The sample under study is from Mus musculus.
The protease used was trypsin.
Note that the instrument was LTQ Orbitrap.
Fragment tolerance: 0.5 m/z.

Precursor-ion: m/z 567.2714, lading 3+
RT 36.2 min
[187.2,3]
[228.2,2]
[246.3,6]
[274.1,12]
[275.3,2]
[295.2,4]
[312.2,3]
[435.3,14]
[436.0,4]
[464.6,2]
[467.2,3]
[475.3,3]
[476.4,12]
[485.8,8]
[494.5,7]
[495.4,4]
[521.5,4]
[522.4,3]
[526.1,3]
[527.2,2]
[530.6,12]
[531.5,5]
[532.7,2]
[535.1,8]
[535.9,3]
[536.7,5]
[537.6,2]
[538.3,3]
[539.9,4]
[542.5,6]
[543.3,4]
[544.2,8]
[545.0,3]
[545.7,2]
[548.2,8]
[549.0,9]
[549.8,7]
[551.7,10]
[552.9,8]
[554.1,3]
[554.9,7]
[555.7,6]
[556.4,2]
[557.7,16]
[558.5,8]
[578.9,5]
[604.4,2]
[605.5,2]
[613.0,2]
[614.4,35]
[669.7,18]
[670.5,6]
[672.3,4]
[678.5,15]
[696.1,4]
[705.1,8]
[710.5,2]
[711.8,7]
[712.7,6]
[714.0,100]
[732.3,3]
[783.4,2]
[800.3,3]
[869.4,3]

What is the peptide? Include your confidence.
SWAQASVTHGAHGDGGR[+6.0201] (confidence 99%)

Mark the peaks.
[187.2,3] ?
[228.2,2] ?
[246.3,6] ?
[274.1,12] b2
[275.3,2] ?
[295.2,4] y3
[312.2,3] ?
[435.3,14] y9(2+)
[436.0,4] ?
[464.6,2] ?
[467.2,3] y5
[475.3,3] ?
[476.4,12] ?
[485.8,8] ?
[494.5,7] ?
[495.4,4] ?
[521.5,4] ?
[522.4,3] ?
[526.1,3] ?
[527.2,2] ?
[530.6,12] ?
[531.5,5] ?
[532.7,2] ?
[535.1,8] ?
[535.9,3] ?
[536.7,5] ?
[537.6,2] ?
[538.3,3] ?
[539.9,4] ?
[542.5,6] ?
[543.3,4] ?
[544.2,8] b5
[545.0,3] ?
[545.7,2] ?
[548.2,8] ?
[549.0,9] b11(2+)
[549.8,7] ?
[551.7,10] ?
[552.9,8] ?
[554.1,3] ?
[554.9,7] ?
[555.7,6] ?
[556.4,2] ?
[557.7,16] ?
[558.5,8] ?
[578.9,5] ?
[604.4,2] y6
[605.5,2] ?
[613.0,2] ?
[614.4,35] y13(2+)
[669.7,18] y14-18(2+) or y14-17(2+)
[670.5,6] ?
[672.3,4] ?
[678.5,15] y14(2+)
[696.1,4] ?
[705.1,8] ?
[710.5,2] ?
[711.8,7] ?
[712.7,6] ?
[714.0,100] y15(2+)
[732.3,3] y8
[783.4,2] ?
[800.3,3] ?
[869.4,3] y9

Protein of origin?
Protein PRRC2A (Prrc2a, Q7TSC1), residues 141 to 157.

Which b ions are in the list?
b2, b5 and b11.

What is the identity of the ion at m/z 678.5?
Peak at m/z 678.5, assigned y14(2+): the last 14 residues (QASVTHGAHGDGGR), charge 2+.

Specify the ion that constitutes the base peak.
m/z 714.0 is identified as y15(2+), representing the last 15 residues (AQASVTHGAHGDGGR), charge 2+.